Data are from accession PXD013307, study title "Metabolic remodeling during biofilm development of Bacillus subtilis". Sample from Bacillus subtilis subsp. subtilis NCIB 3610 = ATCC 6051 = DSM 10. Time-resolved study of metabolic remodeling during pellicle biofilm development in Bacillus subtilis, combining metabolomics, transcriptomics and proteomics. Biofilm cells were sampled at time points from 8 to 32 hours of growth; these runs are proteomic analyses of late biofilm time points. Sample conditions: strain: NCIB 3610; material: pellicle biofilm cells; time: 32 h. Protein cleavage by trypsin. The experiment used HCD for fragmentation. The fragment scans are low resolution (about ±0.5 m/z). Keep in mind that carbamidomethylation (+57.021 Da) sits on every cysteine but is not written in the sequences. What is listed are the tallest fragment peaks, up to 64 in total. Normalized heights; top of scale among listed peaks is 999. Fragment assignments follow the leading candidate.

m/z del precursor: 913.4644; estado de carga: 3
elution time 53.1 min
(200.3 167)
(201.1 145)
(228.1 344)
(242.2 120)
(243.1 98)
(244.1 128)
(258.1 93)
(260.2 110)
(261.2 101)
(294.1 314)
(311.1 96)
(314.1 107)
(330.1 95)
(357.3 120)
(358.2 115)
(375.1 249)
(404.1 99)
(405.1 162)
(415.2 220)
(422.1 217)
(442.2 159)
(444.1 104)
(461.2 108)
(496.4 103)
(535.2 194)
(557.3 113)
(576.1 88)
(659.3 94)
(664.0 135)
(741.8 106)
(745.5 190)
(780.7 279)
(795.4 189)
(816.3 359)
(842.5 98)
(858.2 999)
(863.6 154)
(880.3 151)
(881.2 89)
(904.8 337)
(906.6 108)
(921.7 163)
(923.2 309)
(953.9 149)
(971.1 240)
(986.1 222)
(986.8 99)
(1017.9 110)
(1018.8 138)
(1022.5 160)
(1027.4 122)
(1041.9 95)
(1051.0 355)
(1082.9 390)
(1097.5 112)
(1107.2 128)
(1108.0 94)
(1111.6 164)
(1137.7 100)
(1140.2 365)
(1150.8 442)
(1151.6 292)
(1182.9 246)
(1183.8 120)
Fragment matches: 442.2 -> y4, 780.7 -> y14^2+, 816.3 -> y15^2+, 880.3 -> y16^2+, 953.9 -> y17^2+, 1017.9 -> y18^2+, 1082.9 -> y19^2+, 1182.9 -> y21^2+, 228.1 -> b2, 375.1 -> b3, 986.1 -> b17^2+, 1137.7 -> y10-H2O, 357.3 -> b3-H2O, 444.1 -> b4-H2O, 557.3 -> b5-H2O, 1140.2 -> b20-H2O^2+
Putative IDs:
- NLFSLEEM[Oxidation]QAAGYIYHSIGRPAVR (confidence 0.90)
PTMs: oxidation on M8
Elemental formula: C122H188N34O36S
Theoretical neutral mass: 2737.3646 Da
Error: +2.5 ppm
Intensity explained: 29%
From protein: UDP-glucose 6-dehydrogenase TuaD (tuaD, O32271)
Position in protein: 412-435
Species: Bacillus subtilis
Order not shown by the fragments: N1-L2, S4-L5, A11-S17, I18-R20, P21-R24